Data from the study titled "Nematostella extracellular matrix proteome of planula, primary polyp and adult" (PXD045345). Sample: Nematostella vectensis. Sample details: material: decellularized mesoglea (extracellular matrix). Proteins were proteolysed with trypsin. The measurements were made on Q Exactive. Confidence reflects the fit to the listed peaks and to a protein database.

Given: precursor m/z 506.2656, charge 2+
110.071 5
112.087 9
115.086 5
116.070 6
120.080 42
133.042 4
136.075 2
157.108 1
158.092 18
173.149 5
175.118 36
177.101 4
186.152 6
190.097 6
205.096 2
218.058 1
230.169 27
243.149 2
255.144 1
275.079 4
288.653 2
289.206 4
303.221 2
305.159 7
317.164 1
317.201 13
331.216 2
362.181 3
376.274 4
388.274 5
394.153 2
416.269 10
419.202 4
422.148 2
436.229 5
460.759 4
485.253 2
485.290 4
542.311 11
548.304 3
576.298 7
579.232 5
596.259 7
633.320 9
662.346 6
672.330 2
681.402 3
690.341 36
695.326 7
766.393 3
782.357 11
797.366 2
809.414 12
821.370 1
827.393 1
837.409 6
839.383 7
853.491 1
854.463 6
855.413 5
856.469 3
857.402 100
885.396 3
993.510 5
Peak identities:
175.12: y1 +R
436.23: y4 +GGF
596.26: y5 +C[+57.0215]
695.33: y6 +V
317.20: b1 +[+229.1629]-S
416.27: b2 +V
576.30: b3 +C[+57.0215]
633.32: b4 +G
690.34: b5 +G
837.41: b6 +F
157.11: y1-18
158.09: y1-17
305.16: y2-17
362.18: y3-17
419.20: y4-17
579.23: y5-17
672.33: b5-18
289.21: a1
388.27: a2
548.30: a3
662.35: a5
809.41: a6
177.10: int GF-28
205.10: int GF
218.06: int C[+57.0215]G
275.08: int C[+57.0215]GG
422.15: int C[+57.0215]GGF
112.09: R-17 immonium
120.08: F immonium
133.04: C(cam) immonium
230.17: whole tag
Putative peptide: [+229.1629]-SVC[+57.0215]GGFR
Assignment confidence: near certain, 99%
Cleavages seen: 6 of 6
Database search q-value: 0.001
Observed mass: 1010.517 Da
Order taken from the database: none